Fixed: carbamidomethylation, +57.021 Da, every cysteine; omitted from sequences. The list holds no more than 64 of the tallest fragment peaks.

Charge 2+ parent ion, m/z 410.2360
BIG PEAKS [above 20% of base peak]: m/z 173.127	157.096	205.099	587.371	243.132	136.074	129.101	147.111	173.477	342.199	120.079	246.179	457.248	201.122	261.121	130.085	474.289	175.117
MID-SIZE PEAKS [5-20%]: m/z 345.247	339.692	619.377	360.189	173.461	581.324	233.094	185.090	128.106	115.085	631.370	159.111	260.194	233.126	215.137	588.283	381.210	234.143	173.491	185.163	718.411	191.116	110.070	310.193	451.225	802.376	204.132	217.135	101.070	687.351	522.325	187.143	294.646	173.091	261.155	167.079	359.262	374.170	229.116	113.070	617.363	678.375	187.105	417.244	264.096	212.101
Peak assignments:
147.111 y1 +K
246.179 y2 +V
345.247 y3 +V
474.289 y4 +E
587.371 y5 +I
718.411 y6 +M
233.094 b2 +TM
129.101 y1-H2O
130.085 y1-NH3
205.099 a2
342.199 internal-IEV
374.170 internal-MIE
Ranking: {"TMIEVVK": "firm, 99%"}
Precursor error: +0.3 ppm; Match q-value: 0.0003; From protein: Collagen alpha-6(VI) chain-like protein (ROHU_011061, A0A498LVS1); Location: 1381-1387; Measured neutral mass: 818.457 Da; Order not fixed by the main ion series: none

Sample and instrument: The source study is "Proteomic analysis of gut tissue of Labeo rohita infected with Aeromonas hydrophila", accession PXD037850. Derived from Labeo rohita. Protease for the digest: trypsin. Peptides were fragmented with HCD and the spectra were recorded on Orbitrap Fusion.